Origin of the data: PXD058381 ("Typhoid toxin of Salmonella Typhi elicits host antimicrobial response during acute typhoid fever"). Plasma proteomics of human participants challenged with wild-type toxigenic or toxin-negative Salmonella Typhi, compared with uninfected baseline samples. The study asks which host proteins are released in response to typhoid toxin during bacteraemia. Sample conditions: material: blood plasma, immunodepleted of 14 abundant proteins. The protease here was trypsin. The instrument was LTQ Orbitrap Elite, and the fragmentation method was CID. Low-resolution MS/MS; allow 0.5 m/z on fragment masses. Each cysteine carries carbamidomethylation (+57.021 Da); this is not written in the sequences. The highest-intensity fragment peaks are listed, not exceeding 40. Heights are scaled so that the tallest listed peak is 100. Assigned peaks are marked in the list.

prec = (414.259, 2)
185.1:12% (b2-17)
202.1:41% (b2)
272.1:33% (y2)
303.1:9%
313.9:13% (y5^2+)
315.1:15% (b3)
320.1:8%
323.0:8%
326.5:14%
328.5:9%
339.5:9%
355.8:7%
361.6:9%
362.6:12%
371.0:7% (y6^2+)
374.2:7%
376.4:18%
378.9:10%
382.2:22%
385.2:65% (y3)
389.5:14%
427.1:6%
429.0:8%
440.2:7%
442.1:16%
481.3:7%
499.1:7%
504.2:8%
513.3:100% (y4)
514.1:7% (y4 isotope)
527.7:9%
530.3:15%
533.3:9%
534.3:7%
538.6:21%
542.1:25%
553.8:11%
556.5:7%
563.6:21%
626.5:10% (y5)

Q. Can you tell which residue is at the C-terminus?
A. The residue is arginine (R).

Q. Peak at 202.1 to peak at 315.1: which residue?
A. A residue mass of 113.1, that of leucine or isoleucine (L/I), matches the observed gap of 113.0.

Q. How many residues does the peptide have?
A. The peptide is 7 residues long.

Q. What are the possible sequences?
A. SNLKLPR
P(correct): 98%

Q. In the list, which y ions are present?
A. y2, y3, y4, y5 and y6.

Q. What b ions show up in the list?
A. b2 and b3.

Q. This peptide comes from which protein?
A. Attractin (ATRN, O75882), residues 335 to 341.